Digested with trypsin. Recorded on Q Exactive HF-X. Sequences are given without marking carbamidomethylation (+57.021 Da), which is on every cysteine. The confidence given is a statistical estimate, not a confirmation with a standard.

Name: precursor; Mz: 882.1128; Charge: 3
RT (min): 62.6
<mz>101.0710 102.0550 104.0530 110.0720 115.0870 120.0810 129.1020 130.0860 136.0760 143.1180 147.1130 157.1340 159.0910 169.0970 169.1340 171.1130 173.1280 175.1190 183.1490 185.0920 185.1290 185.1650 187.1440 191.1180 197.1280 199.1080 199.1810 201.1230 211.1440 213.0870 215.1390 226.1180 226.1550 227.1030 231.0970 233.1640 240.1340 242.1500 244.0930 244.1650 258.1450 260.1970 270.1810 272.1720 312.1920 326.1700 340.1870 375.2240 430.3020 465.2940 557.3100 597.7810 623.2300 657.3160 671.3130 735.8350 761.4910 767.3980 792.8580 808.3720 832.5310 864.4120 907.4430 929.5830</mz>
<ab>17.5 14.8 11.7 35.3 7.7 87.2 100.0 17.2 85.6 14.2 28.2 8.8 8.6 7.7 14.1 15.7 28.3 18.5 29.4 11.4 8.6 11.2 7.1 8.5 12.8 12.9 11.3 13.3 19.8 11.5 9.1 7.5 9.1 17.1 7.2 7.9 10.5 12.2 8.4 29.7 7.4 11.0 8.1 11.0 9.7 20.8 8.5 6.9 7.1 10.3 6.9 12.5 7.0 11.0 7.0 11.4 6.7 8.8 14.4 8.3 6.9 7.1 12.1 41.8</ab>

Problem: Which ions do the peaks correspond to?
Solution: 147.1130 -> y(1), 260.1970 -> y(2), 187.1440 -> y(3)++, 430.3020 -> y(4), 761.4910 -> y(7), 832.5310 -> y(8), 929.5830 -> y(9), 465.2940 -> y(9)++, 242.1500 -> b(2), 671.3130 -> b(5), 808.3720 -> b(6), 907.4430 -> b(7), 597.7810 -> b(10)++, 735.8350 -> b(12)++, 792.8580 -> b(13)++, 129.1020 -> y(1)-H2O, 130.0860 -> y(1)-NH3, 143.1180 -> internal IG-CO, 169.0970 -> internal PA, 171.1130 -> internal IG, 173.1280 -> internal VT-CO, 201.1230 -> internal VT, 213.0870 -> internal TE-H2O, 231.0970 -> internal TE, 240.1340 -> internal PAA, 244.0930 -> internal EN, 557.3100 -> internal PAAFIG, 101.0710 -> imm Q, 102.0550 -> imm E, 104.0530 -> imm M, 110.0720 -> imm H, 120.0810 -> imm F, 136.0760 -> imm Y

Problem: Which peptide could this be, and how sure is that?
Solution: IQYHEHVTEGFENMPAAFIGLLK
How sure: high